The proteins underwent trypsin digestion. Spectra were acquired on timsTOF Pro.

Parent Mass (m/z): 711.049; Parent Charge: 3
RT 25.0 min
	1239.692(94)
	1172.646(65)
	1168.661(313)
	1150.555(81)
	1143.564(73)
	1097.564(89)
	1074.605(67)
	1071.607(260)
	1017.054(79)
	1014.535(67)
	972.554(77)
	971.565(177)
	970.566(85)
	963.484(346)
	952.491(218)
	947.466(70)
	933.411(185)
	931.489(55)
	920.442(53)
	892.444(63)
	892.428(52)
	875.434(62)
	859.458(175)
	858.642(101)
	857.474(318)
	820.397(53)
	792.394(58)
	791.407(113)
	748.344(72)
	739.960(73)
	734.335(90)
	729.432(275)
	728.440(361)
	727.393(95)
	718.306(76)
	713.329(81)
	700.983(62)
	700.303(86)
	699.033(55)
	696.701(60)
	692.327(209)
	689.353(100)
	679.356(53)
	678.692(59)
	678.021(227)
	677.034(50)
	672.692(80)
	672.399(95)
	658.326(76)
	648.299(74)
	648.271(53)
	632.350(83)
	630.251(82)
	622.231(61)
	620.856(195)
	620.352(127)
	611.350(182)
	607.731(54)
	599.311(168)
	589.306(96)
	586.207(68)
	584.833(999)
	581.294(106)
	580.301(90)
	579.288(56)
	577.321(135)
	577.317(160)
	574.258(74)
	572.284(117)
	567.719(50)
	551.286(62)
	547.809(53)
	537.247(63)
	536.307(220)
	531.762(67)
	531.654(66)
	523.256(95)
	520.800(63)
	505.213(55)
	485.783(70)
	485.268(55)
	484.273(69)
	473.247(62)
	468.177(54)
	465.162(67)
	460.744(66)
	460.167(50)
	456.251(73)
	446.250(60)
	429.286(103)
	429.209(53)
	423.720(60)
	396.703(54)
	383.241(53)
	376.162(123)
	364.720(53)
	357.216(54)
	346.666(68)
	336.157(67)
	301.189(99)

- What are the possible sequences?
  VKGEYDVTAPTLEGELKGPK
Match confidence: almost certain, 99%

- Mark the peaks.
  y3 (301.189), b6++ (346.666), y7++ (364.720), y4 (429.286), internal-GEYD (465.162), y9++ (485.783), y10++ (536.307), b11-H2O++ (572.284), b11++ (581.294), y11++ (584.833), y12-H2O++ (611.350), y12++ (620.352), b6 (692.327), y7 (728.440), b7 (791.407), y8 (857.474), y16++ (859.458), b8 (892.444), y18++ (952.491), b9 (963.484), y9 (970.566), y10 (1071.607), b11-H2O (1143.564), y11 (1168.661), y12 (1239.692)

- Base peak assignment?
  m/z 584.833 corresponds to y11++, i.e. the last 11 residues (PTLEGELKGPK), charge 2+.

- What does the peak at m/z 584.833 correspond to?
  m/z 584.833 is due to y11++, that is, the last 11 residues (PTLEGELKGPK), charge 2+.

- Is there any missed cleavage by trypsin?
  missed=2; after K2 and K17.